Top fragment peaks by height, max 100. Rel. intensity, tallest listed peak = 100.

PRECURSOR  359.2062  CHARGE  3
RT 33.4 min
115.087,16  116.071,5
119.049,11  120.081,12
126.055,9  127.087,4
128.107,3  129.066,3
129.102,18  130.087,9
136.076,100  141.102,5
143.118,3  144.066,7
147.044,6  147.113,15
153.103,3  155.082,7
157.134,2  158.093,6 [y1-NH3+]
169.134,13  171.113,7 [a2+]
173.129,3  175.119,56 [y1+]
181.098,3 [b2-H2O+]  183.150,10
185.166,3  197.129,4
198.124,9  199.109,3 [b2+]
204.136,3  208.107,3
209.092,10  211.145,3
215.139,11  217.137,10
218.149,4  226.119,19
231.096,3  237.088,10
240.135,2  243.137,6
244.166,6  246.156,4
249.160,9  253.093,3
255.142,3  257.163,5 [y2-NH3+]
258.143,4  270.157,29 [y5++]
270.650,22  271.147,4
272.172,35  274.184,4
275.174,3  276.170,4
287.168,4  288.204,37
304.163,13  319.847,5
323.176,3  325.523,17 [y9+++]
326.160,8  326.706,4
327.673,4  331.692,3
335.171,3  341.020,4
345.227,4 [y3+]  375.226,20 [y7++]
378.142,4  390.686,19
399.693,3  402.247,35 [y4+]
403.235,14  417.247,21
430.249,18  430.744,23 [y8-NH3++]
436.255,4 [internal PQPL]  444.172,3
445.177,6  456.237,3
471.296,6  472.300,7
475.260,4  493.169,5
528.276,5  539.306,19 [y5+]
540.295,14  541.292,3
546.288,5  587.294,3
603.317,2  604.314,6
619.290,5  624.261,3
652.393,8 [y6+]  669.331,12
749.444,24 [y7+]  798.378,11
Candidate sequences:
  TPQPLHGAVR - 99%
Modified residues: none; Molecular formula: C47H78N16O13; Error: +3.1 ppm; Share of listed intensity explained: 26%; Backbone bonds with an ion: 8 of 9; Observed mass: 1074.597 Da

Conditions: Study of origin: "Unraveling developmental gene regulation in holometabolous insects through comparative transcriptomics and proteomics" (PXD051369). Sample from Bombyx mori. Conditions of this sample: material: whole animal; time: pupa, day 3 post-pupation; stage: pupa. The digesting enzyme was trypsin. Recorded with HCD fragmentation (instrument: Orbitrap Exploris 480).